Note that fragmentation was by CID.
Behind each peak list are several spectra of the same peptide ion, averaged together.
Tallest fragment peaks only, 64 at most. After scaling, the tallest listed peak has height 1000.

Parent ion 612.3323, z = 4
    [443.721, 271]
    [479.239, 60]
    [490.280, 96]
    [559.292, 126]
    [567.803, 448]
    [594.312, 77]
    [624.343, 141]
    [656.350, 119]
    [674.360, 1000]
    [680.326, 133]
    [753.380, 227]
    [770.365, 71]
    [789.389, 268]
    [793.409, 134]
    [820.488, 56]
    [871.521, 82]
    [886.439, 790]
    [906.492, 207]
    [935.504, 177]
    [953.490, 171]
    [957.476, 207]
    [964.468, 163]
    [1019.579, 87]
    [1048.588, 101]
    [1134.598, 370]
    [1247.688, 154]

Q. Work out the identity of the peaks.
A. 490.280 is y4, 674.360 is y6, 789.389 is y7, 886.439 is y8, 443.721 is y8++, 957.476 is y9, 479.239 is y9++, 680.326 is b6, 793.409 is b7, 906.492 is b8, 1019.579 is b9, 1134.598 is b10, 567.803 is b10++, 1247.688 is b11, 624.343 is b11++, 656.350 is y6-H2O

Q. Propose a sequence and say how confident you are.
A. AQETIHLLLDLLEAPDPSTLEK [99%]

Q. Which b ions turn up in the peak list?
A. b6, b7, b8, b9, b10 and b11.

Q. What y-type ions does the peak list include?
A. y4, y6, y7, y8 and y9.